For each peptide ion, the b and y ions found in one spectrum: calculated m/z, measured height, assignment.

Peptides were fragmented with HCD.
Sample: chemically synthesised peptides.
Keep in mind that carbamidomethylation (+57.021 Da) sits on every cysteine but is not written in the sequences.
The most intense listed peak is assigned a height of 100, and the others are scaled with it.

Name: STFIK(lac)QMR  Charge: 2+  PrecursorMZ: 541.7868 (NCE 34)
{175.119, 39} y1
{189.087, 19} b2
{306.159, 11} y2
{317.671, 3} y4 2+
{336.155, 7} b3
{374.213, 8} y5 2+
{434.218, 30} y3
{447.747, 8} y6 2+
{449.239, 4} b4
{634.334, 100} y4
{747.418, 88} y5
{894.487, 85} y6
{995.534, 2} y7

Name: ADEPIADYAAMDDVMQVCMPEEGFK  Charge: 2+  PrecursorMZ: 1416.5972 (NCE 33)
{351.203, 25} y3
{480.245, 21} y4
{706.341, 100} y6
{997.412, 45} y8
{1815.742, 22} y15

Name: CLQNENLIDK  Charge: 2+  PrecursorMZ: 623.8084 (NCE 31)
{147.113, 100} y1
{262.140, 22} y2
{274.122, 17} b2
{375.224, 17} y3
{402.181, 10} b3
{423.222, 2} y7 2+
{488.308, 8} y4
{731.393, 7} y6
{759.309, 8} b6
{845.436, 34} y7
{973.495, 18} y8
{1086.579, 11} y9

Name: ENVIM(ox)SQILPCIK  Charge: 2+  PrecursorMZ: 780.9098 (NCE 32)
{147.113, 75} y1
{244.093, 100} b2
{260.197, 69} y2
{343.161, 91} b3
{456.245, 14} b4
{517.280, 2} y4
{603.281, 16} b5
{818.371, 12} b7
{931.455, 7} b8
{1317.727, 5} y11
{1431.770, 7} y12